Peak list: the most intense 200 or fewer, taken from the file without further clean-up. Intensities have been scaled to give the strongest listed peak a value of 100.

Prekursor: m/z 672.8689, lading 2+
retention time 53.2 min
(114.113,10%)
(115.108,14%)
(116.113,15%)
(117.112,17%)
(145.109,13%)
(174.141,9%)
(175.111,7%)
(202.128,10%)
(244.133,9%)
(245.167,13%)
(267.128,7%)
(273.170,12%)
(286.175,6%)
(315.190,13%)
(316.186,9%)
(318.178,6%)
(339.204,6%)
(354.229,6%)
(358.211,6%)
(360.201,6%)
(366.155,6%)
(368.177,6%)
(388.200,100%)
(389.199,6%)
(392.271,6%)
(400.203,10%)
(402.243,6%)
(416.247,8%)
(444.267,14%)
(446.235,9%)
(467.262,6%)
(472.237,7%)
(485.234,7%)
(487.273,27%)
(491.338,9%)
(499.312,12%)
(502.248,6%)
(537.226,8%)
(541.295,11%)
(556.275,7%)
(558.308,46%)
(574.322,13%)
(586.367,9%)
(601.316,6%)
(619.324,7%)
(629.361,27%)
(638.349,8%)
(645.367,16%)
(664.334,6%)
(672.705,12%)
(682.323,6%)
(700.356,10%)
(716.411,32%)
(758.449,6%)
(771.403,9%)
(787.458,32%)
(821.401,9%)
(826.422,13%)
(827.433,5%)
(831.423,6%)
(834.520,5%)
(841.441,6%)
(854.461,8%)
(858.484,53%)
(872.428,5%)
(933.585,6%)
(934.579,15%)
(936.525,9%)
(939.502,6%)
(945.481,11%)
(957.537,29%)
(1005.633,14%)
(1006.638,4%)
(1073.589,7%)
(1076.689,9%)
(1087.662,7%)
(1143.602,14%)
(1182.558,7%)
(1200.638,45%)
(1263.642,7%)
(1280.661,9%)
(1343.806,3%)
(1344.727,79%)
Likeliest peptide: [+144.1021]-GADVAAAATIGQR
Probability: 0.99
Theoretical neutral mass: 1343.7279 Da
From protein: Large ribosomal subunit protein uL18 (rplR, B5ELZ5)
Organism: Acidithiobacillus ferrooxidans
Stretches of unproven order: T9-I10, G11-R13
Peak assignments: 360.201 y3, 574.322 y5, 645.367 y6, 716.411 y7, 787.458 y8, 858.484 y9, 957.537 y10, 1143.602 y12, 202.128 b1, 273.170 b2, 388.200 b3, 487.273 b4, 558.308 b5, 771.403 b8, 841.441 y9-NH3, 854.461 b9-H2O, 286.175 internal-ATI, 145.109 intact tag, 114.113 tag reporter, 115.108 tag reporter, 116.113 tag reporter, 117.112 tag reporter

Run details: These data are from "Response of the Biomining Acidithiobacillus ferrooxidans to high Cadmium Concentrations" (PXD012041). The sample material stems from Acidithiobacillus ferrooxidans ATCC 53993. The sample: strain: ATCC 53993; material: cells; itraq mix: control (114), adapted to 100 mM CdSO4 (115), 60 min shock in 75 mM CdSO4 (116). The proteins underwent trypsin digestion. The experiment used TripleTOF 5600 as its mass spectrometer.